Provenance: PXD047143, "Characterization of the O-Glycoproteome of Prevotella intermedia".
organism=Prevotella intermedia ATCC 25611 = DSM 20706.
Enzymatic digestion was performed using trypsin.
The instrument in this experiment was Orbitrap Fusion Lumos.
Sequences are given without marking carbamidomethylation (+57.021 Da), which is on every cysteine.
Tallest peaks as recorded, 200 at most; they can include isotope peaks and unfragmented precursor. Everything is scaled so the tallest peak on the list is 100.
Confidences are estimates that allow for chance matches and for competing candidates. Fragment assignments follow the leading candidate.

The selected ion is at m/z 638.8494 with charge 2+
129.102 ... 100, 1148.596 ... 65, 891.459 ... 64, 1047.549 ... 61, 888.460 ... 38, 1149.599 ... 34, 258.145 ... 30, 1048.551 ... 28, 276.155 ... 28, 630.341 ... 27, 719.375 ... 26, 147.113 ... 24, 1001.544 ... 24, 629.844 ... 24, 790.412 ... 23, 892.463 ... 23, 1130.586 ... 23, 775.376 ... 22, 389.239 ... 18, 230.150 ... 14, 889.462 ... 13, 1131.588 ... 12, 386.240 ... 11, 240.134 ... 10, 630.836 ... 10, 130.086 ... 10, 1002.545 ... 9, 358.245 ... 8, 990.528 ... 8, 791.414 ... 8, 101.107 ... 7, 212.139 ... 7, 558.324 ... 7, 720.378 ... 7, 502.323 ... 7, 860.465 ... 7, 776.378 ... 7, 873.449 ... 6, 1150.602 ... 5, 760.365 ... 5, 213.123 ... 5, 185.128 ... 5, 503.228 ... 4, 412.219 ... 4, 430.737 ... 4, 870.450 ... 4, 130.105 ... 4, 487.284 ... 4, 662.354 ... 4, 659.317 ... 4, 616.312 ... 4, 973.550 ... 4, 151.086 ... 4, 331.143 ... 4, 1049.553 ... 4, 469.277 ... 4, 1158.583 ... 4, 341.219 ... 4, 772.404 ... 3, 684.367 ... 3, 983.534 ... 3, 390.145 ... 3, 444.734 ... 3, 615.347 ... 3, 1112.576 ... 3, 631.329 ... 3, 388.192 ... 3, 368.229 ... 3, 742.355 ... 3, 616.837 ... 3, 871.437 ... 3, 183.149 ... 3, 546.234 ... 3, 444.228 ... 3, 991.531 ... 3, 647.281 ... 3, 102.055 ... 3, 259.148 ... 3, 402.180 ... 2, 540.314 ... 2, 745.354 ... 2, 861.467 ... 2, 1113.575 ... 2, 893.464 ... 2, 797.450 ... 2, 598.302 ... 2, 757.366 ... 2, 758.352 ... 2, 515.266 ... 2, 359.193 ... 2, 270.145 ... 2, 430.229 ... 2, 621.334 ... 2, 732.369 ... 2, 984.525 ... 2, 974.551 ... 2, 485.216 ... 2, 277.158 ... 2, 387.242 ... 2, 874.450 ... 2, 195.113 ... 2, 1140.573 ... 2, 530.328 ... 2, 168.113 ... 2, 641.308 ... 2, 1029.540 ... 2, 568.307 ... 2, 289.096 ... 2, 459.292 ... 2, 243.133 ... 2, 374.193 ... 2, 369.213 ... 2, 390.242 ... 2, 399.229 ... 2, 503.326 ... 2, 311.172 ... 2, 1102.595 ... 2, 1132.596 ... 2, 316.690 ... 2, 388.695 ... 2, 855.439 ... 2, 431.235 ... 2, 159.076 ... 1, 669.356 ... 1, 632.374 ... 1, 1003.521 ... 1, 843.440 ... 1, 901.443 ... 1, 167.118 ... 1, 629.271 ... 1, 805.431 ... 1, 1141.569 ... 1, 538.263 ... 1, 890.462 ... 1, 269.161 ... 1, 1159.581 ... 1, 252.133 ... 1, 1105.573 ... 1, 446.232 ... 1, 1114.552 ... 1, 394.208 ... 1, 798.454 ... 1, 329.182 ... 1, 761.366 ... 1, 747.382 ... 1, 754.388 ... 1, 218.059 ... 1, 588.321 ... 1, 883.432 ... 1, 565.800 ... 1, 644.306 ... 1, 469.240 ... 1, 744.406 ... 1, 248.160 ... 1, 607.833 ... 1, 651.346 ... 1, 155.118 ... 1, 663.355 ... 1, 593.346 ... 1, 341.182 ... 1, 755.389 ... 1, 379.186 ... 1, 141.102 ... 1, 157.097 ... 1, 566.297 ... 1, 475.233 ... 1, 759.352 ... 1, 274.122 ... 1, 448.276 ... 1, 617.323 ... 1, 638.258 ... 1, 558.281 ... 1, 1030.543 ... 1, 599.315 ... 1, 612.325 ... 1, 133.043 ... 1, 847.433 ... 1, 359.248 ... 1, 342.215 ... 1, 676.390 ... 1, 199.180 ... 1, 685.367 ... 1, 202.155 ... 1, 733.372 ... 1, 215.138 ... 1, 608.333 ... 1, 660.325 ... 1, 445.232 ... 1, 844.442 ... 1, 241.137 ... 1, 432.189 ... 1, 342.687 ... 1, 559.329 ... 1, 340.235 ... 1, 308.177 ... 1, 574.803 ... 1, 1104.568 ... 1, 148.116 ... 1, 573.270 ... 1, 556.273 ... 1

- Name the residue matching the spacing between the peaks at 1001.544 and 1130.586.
  That is a gap of 129.042, so it matches glutamate (E) (residue mass 129.043).

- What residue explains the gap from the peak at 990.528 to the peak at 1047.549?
  A gap of 57.021 fits glycine (G), residue mass 57.021.

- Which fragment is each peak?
  y1 +K at 147.11, y2 +E at 276.16, y3 +I at 389.24, y4 +I at 502.32, y5 +C at 662.35, y6 +G at 719.38, y7 +A at 790.41, y8 +T at 891.46, y8^2 at 446.23, y9 +V at 990.53, y10 +G at 1047.55, y11 +T at 1148.60, y11^2 at 574.80, b2 +KT at 230.15, b4 +GV at 386.24, b5 +T at 487.28, b6 +A at 558.32, b7 +G at 615.35, b7^2 at 308.18, b8 +C at 775.38, b8^2 at 388.19, b9 +I at 888.46, b9^2 at 444.73, b10 +I at 1001.54, b11 +E at 1130.59, b11^2 at 565.80, y1-H2O at 129.10, y1-NH3 at 130.09, y2-H2O at 258.15, y7-H2O at 772.40, y8-H2O at 873.45, y10-H2O at 1029.54, b2-H2O at 212.14, b2-NH3 at 213.12, b3-H2O at 269.16, b3-NH3 at 270.15, b4-H2O at 368.23, b4-NH3 at 369.21, b5-H2O at 469.28, b6-H2O at 540.31, b8-H2O at 757.37, b8-NH3 at 758.35, b8-H2O^2 at 379.19, b9-H2O at 870.45, b9-NH3 at 871.44, b10-H2O at 983.53, b10-NH3 at 984.53, b11-H2O at 1112.58, a1 at 101.11, a2 at 202.16, a4 at 358.25, a5 at 459.29, a6 at 530.33, a8 at 747.38, a9 at 860.47, a10 at 973.55, a11 at 1102.60, p-H2O^2 at 629.84, p-NH3^2 at 630.34, int(GV) at 157.10, int(TG) at 159.08, int(IE-CO) at 215.14, int(GC) at 218.06, int(IE) at 243.13, int(CI) at 274.12, int(AGC) at 289.10, int(GVTA) at 329.18, int(GCI) at 331.14, int(TGVT) at 359.19, int(TAGC) at 390.15, int(AGCI) at 402.18, int(GCII) at 444.23, immonium E at 102.06, immonium C(cam) at 133.04, y1-H2O M+1 at 130.11, y1 M+1 at 148.12, y2-H2O M+1 at 259.15, y2 M+1 at 277.16, a4 M+1 at 359.25, b4 M+1 at 387.24, b8^2 M+1 at 388.70, y3 M+1 at 390.24, b9^2 M+1 at 445.23, y4 M+1 at 503.33, b6 M+1 at 559.33, b11^2 M+1 at 566.30, y5 M+1 at 663.36, y6 M+1 at 720.38, b8-NH3 M+1 at 759.35, b8 M+1 at 776.38, y7 M+1 at 791.41, a9 M+1 at 861.47, y8-H2O M+1 at 874.45, b9 M+1 at 889.46, b9 M+2 at 890.46, y8 M+1 at 892.46, y8 M+2 at 893.46, a10 M+1 at 974.55, y9 M+1 at 991.53, b10 M+1 at 1002.55, y10-H2O M+1 at 1030.54, y10 M+1 at 1048.55, y10 M+2 at 1049.55, b11-H2O M+1 at 1113.58, b11 M+1 at 1131.59, b11 M+2 at 1132.60

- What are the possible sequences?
  KTGVTAGCIIEK
Confidence in the match: near certain, 99%
Probable second peptide in the scan: ESEKEIDSLTK/2 at m/z 639.82, with y2 at 248.16, y4 at 448.28, y6 at 676.39, y7 at 805.43, y10 at 1149.60